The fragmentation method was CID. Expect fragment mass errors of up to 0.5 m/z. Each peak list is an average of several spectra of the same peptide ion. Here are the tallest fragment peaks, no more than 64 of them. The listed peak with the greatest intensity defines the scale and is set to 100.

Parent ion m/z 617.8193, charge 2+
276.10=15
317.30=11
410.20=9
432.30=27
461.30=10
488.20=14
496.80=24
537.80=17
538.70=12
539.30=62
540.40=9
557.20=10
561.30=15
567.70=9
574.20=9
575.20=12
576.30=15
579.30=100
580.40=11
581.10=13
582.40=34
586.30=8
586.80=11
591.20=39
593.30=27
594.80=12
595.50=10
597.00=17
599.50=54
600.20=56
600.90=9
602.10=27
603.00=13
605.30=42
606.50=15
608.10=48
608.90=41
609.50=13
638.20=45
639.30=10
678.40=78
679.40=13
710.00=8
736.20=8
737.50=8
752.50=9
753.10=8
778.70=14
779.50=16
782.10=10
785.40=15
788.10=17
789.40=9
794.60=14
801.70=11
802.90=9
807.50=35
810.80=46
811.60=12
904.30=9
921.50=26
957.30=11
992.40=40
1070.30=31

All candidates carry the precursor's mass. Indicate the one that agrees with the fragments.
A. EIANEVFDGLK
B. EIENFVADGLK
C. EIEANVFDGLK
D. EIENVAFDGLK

A, sequence EIANEVFDGLK.

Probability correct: 0.99
Annotation: 317.30 y3; 410.20 b4-18; 432.30 y4; 461.30 y8(2+); 496.80 y9(2+); 539.30 b5-18; 540.40 b5-18 13C; 557.20 b5; 561.30 y5-18; 579.30 y5; 580.40 y5 13C; 678.40 y6; 679.40 y6 13C; 785.40 b7-18; 789.40 y7-18; 807.50 y7; 921.50 y8; 992.40 y9